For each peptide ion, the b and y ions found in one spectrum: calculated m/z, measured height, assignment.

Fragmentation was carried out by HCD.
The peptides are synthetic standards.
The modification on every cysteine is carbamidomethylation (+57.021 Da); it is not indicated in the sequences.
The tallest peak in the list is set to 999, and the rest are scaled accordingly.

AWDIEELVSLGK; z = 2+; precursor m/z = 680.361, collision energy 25
- 147.1128 (23) y1,
- 204.1343 (175) y2,
- 258.1237 (815) b2,
- 317.2183 (76) y3,
- 373.1506 (759) b3,
- 404.2504 (379) y4,
- 486.2347 (113) b4,
- 494.2897 (6) y9 2+,
- 503.3188 (157) y5,
- 551.8032 (5) y10 2+,
- 615.2773 (59) b5,
- 616.4028 (133) y6,
- 644.8428 (93) y11 2+,
- 744.3199 (53) b6,
- 745.4454 (257) y7,
- 857.4039 (61) b7,
- 874.4880 (648) y8,
- 956.4724 (52) b8,
- 987.5721 (351) y9,
- 1043.5044 (14) b9,
- 1102.5990 (999) y10,
- 1156.5885 (3) b10,
- 1213.6100 (3) b11,
- 1288.6783 (5) y11

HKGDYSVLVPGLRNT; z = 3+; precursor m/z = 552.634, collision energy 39
- 120.0655 (10) y1,
- 219.6084 (2) b4 2+,
- 234.1084 (8) y2,
- 266.1612 (85) b2,
- 323.1826 (4) b3,
- 329.1876 (262) y6 2+,
- 344.6561 (13) b6 2+,
- 390.2096 (22) y3,
- 394.1903 (36) b7 2+,
- 438.2096 (48) b4,
- 450.7323 (5) b8 2+,
- 503.2936 (34) y4,
- 560.3151 (232) y5,
- 601.2729 (34) b5,
- 657.3679 (999) y6,
- 688.3049 (87) b6,
- 756.4363 (79) y7,
- 787.3734 (171) b7,
- 869.5203 (36) y8,
- 900.4574 (85) b8,
- 968.5887 (4) y9,
- 999.5258 (12) b9

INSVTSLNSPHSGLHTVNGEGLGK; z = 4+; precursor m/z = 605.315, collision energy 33
- 147.1128 (165) y1,
- 159.1128 (854) y3 2+,
- 204.1343 (337) y2,
- 228.1343 (999) b2,
- 315.1663 (522) b3,
- 317.2183 (70) y3,
- 374.2398 (280) y4,
- 469.2443 (51) y14 3+,
- 501.5952 (46) y15 3+,
- 506.2645 (121) y10 2+,
- 515.2824 (31) b5,
- 530.6059 (57) y16 3+,
- 549.2812 (73) b16 3+,
- 560.3038 (150) y6,
- 568.6202 (91) y17 3+,
- 591.3173 (58) y12 2+,
- 602.3144 (36) b6,
- 606.3149 (525) y18 3+,
- 634.8333 (126) y13 2+,
- 635.3256 (421) y19 3+,
- 669.0081 (644) y20 3+,
- 674.3468 (401) y7,
- 701.3469 (41) b21 3+,
- 702.0309 (49) y21 3+,
- 703.3628 (254) y14 2+,
- 704.3650 (95) b14 2+,
- 731.0416 (40) y22 3+,
- 751.8892 (846) y15 2+,
- 773.4152 (221) y8,
- 795.4052 (513) y16 2+,
- 852.4266 (832) y17 2+,
- 874.4629 (251) y9,
- 908.9686 (315) y18 2+,
- 952.4847 (443) y19 2+,
- 1003.0085 (678) y20 2+,
- 1011.5218 (143) y10,
- 1052.5427 (56) y21 2+,
- 1181.6273 (67) y12,
- 1268.6593 (82) y13,
- 1502.7710 (40) y15